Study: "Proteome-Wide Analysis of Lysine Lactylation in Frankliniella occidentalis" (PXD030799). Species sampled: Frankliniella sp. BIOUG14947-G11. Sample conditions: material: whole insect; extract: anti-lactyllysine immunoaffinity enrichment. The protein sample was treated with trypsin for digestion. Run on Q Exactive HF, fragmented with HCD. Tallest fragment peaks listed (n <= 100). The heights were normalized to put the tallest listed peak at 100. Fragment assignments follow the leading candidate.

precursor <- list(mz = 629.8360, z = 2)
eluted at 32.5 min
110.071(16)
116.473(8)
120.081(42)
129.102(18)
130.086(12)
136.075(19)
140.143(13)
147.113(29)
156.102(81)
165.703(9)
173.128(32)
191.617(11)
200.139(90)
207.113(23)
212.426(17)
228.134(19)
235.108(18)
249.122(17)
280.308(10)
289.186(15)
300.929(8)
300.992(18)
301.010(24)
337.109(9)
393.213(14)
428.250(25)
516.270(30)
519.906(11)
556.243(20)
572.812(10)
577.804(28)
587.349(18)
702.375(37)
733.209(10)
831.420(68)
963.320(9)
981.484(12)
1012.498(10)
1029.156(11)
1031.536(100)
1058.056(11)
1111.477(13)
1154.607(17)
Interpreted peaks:
147.113 y1+ +K
289.186 y3+ +AA
587.349 y6+ +GIQ
702.375 y7+ +D
831.420 y8+ +E
1031.536 y9+ +K[Lactyl]
516.270 y9++
572.812 y10++ +L
228.134 b2+ +NL
428.250 b3+ +K[Lactyl]
129.102 y1-H2O+
130.086 y1-NH3+
200.139 a2+
Shortlist: {"NLK[Lactyl]EDGIQAAK": "90%"}
Monoisotopic mass: 1257.6565 Da
Intensity explained: 46%
Backbone bonds with an ion: 7 of 10
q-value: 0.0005
Measured neutral mass: 1257.657 Da
Order taken from the database: G6-Q8